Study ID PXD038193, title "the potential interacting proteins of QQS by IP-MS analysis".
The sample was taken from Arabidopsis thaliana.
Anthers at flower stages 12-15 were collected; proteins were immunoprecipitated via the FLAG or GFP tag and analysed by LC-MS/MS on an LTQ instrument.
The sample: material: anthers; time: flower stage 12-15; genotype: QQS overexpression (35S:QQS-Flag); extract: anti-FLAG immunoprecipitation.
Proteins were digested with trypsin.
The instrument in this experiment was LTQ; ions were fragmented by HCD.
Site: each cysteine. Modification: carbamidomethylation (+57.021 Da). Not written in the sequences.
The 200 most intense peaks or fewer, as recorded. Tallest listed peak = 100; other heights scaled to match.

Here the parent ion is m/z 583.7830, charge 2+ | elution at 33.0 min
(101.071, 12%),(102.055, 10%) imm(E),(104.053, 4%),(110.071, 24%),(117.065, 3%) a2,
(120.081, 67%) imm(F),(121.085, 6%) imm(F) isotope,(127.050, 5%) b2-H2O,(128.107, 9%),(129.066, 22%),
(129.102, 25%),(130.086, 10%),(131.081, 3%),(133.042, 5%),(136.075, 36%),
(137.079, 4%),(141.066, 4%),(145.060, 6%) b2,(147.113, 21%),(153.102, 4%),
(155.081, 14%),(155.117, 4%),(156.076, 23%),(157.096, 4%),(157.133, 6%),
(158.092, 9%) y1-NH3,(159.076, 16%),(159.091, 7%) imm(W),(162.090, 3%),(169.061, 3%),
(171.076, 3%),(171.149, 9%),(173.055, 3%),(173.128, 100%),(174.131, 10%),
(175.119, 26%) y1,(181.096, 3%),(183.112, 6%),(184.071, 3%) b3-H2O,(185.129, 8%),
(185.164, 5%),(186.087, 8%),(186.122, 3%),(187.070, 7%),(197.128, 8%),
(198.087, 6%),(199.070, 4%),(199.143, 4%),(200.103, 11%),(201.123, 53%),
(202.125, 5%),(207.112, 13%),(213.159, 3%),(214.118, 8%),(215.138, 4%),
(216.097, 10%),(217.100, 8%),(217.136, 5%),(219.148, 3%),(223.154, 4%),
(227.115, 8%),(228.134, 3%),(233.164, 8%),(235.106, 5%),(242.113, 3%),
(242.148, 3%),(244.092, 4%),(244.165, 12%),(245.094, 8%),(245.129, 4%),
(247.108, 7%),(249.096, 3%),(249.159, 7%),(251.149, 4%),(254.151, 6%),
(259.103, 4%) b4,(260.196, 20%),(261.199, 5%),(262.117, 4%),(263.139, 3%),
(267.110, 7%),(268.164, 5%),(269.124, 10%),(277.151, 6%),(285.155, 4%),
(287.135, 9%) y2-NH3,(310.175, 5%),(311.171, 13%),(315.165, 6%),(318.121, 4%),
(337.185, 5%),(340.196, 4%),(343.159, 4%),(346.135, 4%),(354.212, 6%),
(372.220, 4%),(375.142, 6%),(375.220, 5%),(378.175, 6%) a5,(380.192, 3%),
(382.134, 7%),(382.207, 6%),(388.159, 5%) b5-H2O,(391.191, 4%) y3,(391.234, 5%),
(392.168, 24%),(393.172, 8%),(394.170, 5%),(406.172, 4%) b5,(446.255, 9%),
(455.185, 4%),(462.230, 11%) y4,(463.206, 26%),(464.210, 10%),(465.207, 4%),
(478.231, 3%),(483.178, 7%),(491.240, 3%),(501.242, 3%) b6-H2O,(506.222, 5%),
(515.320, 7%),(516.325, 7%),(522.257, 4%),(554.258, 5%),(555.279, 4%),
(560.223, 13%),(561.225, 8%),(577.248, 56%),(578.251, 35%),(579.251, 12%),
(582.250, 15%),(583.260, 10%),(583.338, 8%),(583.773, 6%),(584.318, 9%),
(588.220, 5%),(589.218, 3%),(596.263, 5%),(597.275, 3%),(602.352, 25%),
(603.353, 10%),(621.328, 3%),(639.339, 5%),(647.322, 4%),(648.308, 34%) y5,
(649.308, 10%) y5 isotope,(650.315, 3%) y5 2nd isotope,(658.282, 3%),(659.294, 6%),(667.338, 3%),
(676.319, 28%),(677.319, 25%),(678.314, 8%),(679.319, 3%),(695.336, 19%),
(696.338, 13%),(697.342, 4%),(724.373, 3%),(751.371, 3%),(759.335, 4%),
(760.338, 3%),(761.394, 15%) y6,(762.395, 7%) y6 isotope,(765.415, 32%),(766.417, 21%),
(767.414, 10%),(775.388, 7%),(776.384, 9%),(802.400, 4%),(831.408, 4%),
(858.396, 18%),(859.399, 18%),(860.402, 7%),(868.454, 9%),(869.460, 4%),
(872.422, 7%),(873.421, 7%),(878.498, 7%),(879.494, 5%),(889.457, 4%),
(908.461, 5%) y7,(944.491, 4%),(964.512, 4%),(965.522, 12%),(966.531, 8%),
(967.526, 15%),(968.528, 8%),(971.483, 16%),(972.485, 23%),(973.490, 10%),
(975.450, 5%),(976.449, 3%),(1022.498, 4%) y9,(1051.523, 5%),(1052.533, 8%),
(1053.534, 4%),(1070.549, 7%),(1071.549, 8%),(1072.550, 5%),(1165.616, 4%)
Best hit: GSGGFIWASER (prob. 0.99)
Molecular formula: C52H75N15O16; Calculated monoisotopic mass: 1165.5516 Da; Precursor error: -0.1 ppm; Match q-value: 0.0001; Neutral mass: 1165.551 Da; Stretches of unproven order: G1-S2, S9-E10
Likely co-fragmented peptide: AGASLYGVADLK, charge 2, m/z 582.82; its peaks: b2 129.066, y1 147.113, b3 200.103, y2 260.196, y3 375.220, y6 602.352, y7 765.415, y8 878.498, y9 965.522